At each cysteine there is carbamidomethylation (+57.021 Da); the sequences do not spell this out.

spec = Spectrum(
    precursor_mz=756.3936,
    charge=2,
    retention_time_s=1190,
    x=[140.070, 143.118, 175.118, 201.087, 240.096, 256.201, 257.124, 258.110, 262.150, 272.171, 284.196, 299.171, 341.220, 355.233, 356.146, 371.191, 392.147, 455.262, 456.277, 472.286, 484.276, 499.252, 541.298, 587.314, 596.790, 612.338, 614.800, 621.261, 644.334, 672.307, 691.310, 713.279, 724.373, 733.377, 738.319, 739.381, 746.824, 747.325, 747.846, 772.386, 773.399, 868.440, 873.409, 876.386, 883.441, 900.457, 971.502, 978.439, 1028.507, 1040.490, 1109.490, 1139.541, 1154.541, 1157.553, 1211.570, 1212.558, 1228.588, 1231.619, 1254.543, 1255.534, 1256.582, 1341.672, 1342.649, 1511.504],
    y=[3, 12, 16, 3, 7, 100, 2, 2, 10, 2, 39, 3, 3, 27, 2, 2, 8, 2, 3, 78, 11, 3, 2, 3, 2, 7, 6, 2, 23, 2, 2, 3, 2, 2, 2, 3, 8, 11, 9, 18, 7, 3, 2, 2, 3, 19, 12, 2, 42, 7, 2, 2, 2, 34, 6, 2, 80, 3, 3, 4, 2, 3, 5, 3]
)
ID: (+42.01)-KIAEGAQQGDPLSR (prob. 0.80); K(+42.01)IAEGAQQGDPLSR (prob. 0.15)
The site of the modification is ambiguous.
Organism: Homo sapiens
Marked peaks, assuming the first: 175.118 = y1 | 262.150 = y2 | 472.286 = y4 | 587.314 = y5 | 644.334 = y6 | 772.386 = y7 | 900.457 = y8 | 1028.507 = y10 | 1157.553 = y11 | 1228.588 = y12 | 614.800 = y12 2+ | 1341.672 = y13 | 284.196 = b2 | 355.233 = b3 | 484.276 = b4 | 541.298 = b5 | 612.338 = b6 | 1040.490 = b10 | 455.262 = y4-NH3 | 1139.541 = y11-H2O | 1211.570 = y12-NH3 | 143.118 = a1 | 256.201 = a2 | 456.277 = a4 | 201.087 = internal AE | 240.096 = internal AEG-H2O | 257.124 = internal QQ | 258.110 = internal AEG | 371.191 = internal IAEG

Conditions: The sample is from Homo sapiens. Experimental condition: run type: fraction series; strain: Jurkat; material: cell lysate; extract: ubiquitinated peptides (COFRADIC enrichment); method: Q Exactive. The protein sample was treated with trypsin for digestion. Peptides were fragmented with HCD.